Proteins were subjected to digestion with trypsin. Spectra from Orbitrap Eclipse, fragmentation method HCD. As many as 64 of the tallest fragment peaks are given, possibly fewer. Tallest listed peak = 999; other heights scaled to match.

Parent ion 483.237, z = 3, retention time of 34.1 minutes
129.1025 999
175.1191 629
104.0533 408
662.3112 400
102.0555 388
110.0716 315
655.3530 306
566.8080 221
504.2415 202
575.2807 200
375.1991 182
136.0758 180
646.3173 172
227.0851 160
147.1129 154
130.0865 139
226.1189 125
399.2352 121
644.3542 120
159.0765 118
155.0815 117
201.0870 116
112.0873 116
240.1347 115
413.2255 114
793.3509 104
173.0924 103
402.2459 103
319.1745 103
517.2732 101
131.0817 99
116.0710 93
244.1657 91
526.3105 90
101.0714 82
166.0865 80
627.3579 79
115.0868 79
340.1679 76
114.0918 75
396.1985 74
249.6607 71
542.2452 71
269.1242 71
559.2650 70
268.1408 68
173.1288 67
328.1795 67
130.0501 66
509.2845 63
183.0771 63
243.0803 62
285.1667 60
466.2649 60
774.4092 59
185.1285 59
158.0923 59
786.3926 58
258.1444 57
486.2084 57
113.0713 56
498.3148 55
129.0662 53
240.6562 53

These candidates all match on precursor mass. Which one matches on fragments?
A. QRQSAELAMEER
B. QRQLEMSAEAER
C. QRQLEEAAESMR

QRQLEMSAEAER, choice B. Matching the b and y ions to the spectrum gives 3 for A, 12 for B and 7 for C.

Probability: 99%
Assignments: 175.12 (y1+), 375.20 (y3+), 504.24 (y4+), 575.28 (y5+), 662.31 (y6+), 793.35 (y7+), 285.17 (b2+), 413.23 (b3+), 526.31 (b4+), 655.35 (b5+), 328.18 (b5++), 786.39 (b6+), 158.09 (y1-NH3+), 268.14 (b2-NH3+), 396.20 (b3-NH3+), 509.28 (b4-NH3+), 319.17 (b5-H2O++), 101.07 (a1+), 498.31 (a4+), 627.36 (a5+), 102.06 (immonium E), 104.05 (immonium M), 112.09 (immonium R-NH3)